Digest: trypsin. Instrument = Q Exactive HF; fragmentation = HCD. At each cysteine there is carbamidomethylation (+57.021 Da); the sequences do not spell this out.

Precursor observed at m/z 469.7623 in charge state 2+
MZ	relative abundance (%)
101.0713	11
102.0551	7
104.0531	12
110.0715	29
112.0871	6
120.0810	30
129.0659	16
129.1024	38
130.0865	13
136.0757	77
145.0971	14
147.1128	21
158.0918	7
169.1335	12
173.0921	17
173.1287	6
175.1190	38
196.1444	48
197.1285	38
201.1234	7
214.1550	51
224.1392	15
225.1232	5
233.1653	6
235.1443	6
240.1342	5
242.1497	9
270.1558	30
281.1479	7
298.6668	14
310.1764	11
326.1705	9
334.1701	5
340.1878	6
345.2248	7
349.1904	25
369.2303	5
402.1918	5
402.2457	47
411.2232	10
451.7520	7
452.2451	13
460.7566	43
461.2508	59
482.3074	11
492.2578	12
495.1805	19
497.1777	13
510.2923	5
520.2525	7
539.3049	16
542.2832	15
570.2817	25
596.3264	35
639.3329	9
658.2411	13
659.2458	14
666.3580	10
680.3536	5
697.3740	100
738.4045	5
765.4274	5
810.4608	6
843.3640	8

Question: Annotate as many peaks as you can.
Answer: 175.1190 y1, 345.2248 y3, 402.2457 y4, 539.3049 y5, 270.1558 y5^2, 596.3264 y6, 298.6668 y6^2, 697.3740 y7, 349.1904 y7^2, 810.4608 y8, 242.1497 b2, 158.0918 y1-NH3, 680.3536 y7-NH3, 340.1878 y7-H2O^2, 224.1392 b2-H2O, 225.1232 b2-NH3, 520.2525 b5-NH3, 101.0713 a1, 214.1550 a2, 460.7566 parent-H2O^2, 461.2508 parent-NH3^2, 110.0715 Imm-H, 112.0871 Imm-R-NH3

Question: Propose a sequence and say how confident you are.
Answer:
1) QITGHGGLR (99%)